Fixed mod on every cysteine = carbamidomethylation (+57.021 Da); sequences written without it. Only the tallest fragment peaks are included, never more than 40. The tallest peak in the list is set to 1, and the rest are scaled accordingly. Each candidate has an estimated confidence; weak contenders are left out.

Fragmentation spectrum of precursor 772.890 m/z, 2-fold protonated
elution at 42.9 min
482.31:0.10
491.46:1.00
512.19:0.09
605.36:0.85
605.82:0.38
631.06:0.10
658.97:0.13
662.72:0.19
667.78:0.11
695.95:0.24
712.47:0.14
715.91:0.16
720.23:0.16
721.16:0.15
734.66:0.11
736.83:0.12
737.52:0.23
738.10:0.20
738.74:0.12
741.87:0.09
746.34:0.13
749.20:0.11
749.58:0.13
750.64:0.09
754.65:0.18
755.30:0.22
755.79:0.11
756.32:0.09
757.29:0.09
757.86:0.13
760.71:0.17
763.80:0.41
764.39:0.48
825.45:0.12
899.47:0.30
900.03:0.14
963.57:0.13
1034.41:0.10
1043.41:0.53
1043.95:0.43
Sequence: YGDIDRITVYSSR
Reliability: 99%
Monoisotopic mass: 1543.7631 Da
Intensity explained: 33%
Bonds covered: 5 of 12
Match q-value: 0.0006
Measured neutral mass: 1543.765 Da
Annotation: 491.46 y8++, 512.19 y4+, 605.36 y10++, 712.47 y6+, 720.23 b6+, 763.80 parent-H2O++, 825.45 y7+, 963.57 y8-H2O+

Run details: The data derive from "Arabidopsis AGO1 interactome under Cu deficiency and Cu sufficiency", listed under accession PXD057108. The sample under study is from Arabidopsis thaliana. Sample conditions: strain: Col-0; material: seedlings; time: 12 days growth; extract: Strep-Tactin affinity purification of TST-AGO1 complexes. Enzyme used for proteolysis: trypsin. For these measurements the instrument was Orbitrap Fusion and fragmentation was done by CID. The fragment scans are low resolution (about ±0.5 m/z).